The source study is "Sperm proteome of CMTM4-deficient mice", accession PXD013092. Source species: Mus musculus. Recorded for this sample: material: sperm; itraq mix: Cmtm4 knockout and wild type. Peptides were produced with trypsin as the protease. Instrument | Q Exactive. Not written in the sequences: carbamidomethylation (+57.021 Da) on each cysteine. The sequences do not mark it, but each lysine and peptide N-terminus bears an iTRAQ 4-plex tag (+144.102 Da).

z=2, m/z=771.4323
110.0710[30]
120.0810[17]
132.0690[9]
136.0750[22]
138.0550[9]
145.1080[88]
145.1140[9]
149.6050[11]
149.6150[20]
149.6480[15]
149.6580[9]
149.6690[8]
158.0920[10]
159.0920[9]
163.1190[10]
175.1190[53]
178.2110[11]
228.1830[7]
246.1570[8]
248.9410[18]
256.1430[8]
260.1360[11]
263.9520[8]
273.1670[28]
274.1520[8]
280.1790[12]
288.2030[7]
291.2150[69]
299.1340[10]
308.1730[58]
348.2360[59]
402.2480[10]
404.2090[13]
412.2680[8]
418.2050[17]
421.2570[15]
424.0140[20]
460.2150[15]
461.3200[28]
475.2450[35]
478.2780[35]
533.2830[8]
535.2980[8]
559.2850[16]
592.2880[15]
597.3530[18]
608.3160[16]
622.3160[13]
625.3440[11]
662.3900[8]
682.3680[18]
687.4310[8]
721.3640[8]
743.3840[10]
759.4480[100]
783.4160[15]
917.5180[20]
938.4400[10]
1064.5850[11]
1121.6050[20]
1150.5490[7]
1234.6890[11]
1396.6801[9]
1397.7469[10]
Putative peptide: YLGFGTPSNLGK, 99%
Modified residues: only the fixed ones | Theoretical neutral mass: 1540.8493 Da | Bond coverage: 10 of 11 | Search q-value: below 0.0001 | From protein: ATP-dependent clpX-like chaperone, mitochondrial (Clpx, Q9JHS4) | Location: 439-450 | Protein's organism: Mus musculus | Order not shown by the fragments: S8-N9
What each peak is: 759.45 -> y6 | 145.11 -> tag ion | 291.22 -> y1 | 348.24 -> y2 | 308.17 -> b1 | 478.28 -> b3 | 461.32 -> y3 | 136.08 -> imm Y | 1121.61 -> y10 | 917.52 -> y8 | 682.37 -> b5 | 597.35 -> a4 | 120.08 -> imm F | 421.26 -> b2 | 783.42 -> b6 | 280.18 -> a1 | 625.34 -> b4 | 1064.59 -> y9 | 1234.69 -> y11 | 299.13 -> internal PSN | 662.39 -> y5